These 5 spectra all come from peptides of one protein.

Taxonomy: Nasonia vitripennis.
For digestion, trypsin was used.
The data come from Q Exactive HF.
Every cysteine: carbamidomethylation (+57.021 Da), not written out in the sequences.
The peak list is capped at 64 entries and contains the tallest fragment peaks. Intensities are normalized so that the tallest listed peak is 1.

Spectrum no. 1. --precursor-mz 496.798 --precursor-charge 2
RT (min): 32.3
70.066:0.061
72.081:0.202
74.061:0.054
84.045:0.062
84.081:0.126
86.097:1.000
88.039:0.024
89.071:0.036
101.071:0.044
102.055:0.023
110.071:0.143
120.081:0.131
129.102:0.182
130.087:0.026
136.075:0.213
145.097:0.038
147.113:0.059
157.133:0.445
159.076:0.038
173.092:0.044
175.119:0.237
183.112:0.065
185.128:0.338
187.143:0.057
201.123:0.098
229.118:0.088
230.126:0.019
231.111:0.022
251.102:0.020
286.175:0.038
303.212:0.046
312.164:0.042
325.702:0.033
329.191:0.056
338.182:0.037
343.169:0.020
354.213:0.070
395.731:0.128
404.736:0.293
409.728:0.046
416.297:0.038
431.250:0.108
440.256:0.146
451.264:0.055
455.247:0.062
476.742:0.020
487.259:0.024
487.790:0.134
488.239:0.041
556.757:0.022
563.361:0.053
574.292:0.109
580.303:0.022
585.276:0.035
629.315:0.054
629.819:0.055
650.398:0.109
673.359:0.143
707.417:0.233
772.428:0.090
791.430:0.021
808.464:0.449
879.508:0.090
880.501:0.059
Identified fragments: imm. L/I (86.10) | y7 (808.46) | a2 (157.13) | b2 (185.13) | y7^2 (404.74) | y1 (175.12) | y6 (707.42) | y8^2 (440.26) | parent-H2O^2 (487.79) | imm. F (120.08) | y7-H2O^2 (395.73) | imm. K-NH3 (84.08) | y5 (650.40) | y8-H2O^2 (431.25) | y8 (879.51) | y6^2 (354.21) | imm. T (74.06) | y4 (563.36) | y2 (303.21) | internal AT (173.09) | internal AT-CO (145.10) | b3 (286.18) | y3 (416.30) | internal TG (159.08) | y5^2 (325.70) | y7-NH3 (791.43)
Proposed peptide: LATGSFLKR, 0.99

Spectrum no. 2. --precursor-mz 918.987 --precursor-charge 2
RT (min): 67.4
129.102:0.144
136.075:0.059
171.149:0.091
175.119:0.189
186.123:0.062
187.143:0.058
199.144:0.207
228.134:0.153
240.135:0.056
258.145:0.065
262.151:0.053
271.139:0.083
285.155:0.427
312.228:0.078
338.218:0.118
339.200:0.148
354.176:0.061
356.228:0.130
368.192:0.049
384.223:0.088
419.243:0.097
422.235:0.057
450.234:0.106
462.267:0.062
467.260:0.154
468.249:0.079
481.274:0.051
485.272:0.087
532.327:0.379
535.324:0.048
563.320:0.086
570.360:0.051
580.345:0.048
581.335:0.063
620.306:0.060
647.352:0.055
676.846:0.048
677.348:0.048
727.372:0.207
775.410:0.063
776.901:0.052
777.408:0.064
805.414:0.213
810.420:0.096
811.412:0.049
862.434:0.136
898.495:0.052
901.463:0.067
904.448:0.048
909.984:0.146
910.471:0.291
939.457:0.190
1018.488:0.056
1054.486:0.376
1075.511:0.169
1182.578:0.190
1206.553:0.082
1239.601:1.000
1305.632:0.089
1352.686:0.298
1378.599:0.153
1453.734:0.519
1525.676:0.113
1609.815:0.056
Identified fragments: y10 (1239.60) | y12 (1453.73) | b3 (285.16) | y4 (532.33) | y8 (1054.49) | y11 (1352.69) | parent-NH3^2 (910.47) | y14^2 (805.41) | y12^2 (727.37) | y7 (939.46) | y9 (1182.58) | y1 (175.12) | b5-H2O (467.26) | b2 (228.13) | y15^2 (862.43) | a4 (356.23) | y3 (419.24) | y6 (810.42) | b12 (1305.63) | b4 (384.22) | b5 (485.27) | internal NGV (271.14) | b5-NH3 (468.25) | internal GVT (258.15) | y13^2+i (777.41) | internal GK (186.12) | y10^2 (620.31) | imm. Y (136.08) | y14 (1609.82) | internal GVT-H2O (240.14) | y5 (647.35) | y13^2 (776.90) | b9 (898.50) | b6-H2O (580.35) | y11^2+i (677.35) | y11^2 (676.85)
Proposed peptide: LNGVTIGKDEYDIMLR, 0.90

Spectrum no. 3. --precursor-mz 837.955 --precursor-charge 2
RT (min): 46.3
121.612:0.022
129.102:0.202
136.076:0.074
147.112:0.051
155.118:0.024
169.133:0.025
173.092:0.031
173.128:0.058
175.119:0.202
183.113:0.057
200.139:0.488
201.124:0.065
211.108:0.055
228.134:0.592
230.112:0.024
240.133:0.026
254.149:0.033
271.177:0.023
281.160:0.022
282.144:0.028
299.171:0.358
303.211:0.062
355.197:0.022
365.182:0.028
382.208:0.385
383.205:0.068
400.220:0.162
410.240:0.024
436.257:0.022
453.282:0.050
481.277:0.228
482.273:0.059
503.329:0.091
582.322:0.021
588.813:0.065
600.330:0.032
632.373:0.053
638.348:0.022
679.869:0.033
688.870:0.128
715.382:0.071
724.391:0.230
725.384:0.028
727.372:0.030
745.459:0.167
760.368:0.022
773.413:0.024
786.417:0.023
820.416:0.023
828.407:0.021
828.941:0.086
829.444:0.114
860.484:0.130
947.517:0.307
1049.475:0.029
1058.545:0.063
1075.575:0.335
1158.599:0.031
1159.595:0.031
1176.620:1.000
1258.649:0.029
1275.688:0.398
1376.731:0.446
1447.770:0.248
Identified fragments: y10 (1176.62) | b2 (228.13) | a2 (200.14) | y12 (1376.73) | y11 (1275.69) | b4-H2O (382.21) | b3 (299.17) | y9 (1075.58) | y8 (947.52) | y13 (1447.77) | y13^2 (724.39) | b5-H2O (481.28) | y1 (175.12) | y6 (745.46) | b4 (400.22) | y7 (860.48) | y12^2 (688.87) | parent-NH3^2 (829.44) | y4 (503.33) | parent-H2O^2 (828.94) | y13-H2O^2 (715.38) | y10^2 (588.81) | internal TV (201.12) | y9-NH3 (1058.55) | y2 (303.21) | internal TV-CO (173.13) | internal TV-H2O (183.11) | b2-NH3 (211.11) | y5 (632.37) | y12-H2O^2 (679.87) | b6 (600.33) | y10-NH3 (1159.60) | y10-H2O (1158.60) | internal AT (173.09) | y11-NH3 (1258.65) | b3-NH3 (282.14) | internal TQ (230.11) | a3 (271.18) | y11^2 (638.35) | b3-H2O (281.16) | b6-H2O (582.32)
Proposed peptide: NLATVTQSDLETVKR, 0.99

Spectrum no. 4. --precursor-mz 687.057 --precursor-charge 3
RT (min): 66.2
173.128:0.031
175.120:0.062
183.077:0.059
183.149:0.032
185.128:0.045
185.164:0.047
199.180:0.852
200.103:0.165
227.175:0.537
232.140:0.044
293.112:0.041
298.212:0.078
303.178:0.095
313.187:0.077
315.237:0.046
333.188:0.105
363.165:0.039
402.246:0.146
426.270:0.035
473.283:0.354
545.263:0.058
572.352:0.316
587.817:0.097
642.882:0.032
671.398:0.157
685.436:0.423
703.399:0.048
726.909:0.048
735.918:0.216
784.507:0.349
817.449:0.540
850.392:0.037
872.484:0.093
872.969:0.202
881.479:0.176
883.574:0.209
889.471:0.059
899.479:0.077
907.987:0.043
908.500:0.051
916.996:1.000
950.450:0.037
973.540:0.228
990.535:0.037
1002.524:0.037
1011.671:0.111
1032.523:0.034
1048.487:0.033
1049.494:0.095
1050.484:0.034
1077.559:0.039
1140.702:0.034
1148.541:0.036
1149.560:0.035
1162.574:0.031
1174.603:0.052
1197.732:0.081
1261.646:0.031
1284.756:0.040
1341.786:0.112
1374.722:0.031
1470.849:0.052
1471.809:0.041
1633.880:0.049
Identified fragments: y18^2 (917.00) | a2 (199.18) | y16^2 (817.45) | b2 (227.18) | y7 (685.44) | y5 (473.28) | y8 (784.51) | y6 (572.35) | y19^2 (973.54) | y15^2 (735.92) | y9 (883.57) | y17-NH3^2 (872.97) | y17^2 (881.48) | internal AQ (200.10) | y14^2 (671.40) | y4 (402.25) | y14 (1341.79) | y10 (1011.67) | y3 (303.18) | y17-H2O^2 (872.48) | y12 (1197.73) | b3 (298.21) | internal LAQ (313.19) | y1 (175.12) | y16 (1633.88) | y15-H2O^2 (726.91) | internal LA (185.13) | y2 (232.14) | y18-H2O^2 (907.99) | internal YE (293.11) | y13 (1284.76) | internal AQY (363.17) | b4 (426.27) | y11 (1140.70) | b10 (1048.49) | y13^2 (642.88) | b13 (1374.72)
Proposed peptide: ILAQYEGSGEKVVLVAVAGR, 0.99

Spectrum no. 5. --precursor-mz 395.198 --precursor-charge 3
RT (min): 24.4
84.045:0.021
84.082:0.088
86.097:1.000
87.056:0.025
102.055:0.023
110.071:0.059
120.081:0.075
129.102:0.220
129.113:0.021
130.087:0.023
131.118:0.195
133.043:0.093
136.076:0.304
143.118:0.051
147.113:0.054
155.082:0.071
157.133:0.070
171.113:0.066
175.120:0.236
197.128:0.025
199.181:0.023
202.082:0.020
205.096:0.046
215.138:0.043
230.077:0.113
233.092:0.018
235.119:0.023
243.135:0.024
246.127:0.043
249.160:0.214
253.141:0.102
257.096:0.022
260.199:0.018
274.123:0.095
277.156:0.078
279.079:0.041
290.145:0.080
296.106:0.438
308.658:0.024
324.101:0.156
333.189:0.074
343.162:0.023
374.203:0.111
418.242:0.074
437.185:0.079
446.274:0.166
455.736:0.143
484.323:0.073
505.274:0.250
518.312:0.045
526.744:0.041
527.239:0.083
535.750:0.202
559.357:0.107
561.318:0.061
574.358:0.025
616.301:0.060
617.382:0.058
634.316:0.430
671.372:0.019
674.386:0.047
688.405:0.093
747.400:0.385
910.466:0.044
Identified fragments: imm. L/I (86.10) | internal CY-CO (296.11) | y5 (634.32) | y6 (747.40) | imm. Y (136.08) | y4 (505.27) | y1 (175.12) | internal YL-CO (249.16) | y8^2 (535.75) | internal CY (324.10) | y7^2 (455.74) | y6^2 (374.20) | y4^2 (253.14) | b2 (274.12) | imm. C(cam) (133.04) | imm. K-NH3 (84.08) | y8-NH3^2 (527.24) | y2 (290.15) | b3 (437.19) | internal YL (277.16) | y3 (418.24) | y5-H2O (616.30) | y7 (910.47) | internal LE-CO (215.14) | a2 (246.13) | y8-H2O^2 (526.74) | internal LE (243.14) | y5-H2O^2 (308.66) | imm. E (102.06) | imm. E-H2O (84.05) | imm. R (129.11)
Proposed peptide: LCYLESKDR, 0.99

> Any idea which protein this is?
PurE domain-containing protein (100122105, A0A7M7G957).

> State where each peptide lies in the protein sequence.
LCYLESKDR (27-35), LATGSFLKR (100-108), LNGVTIGKDEYDIMLR (149-164), NLATVTQSDLETVKR (229-243), ILAQYEGSGEKVVLVAVAGR (307-326).

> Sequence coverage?
The peptides cover 69 of the 421 residues, i.e. 16%.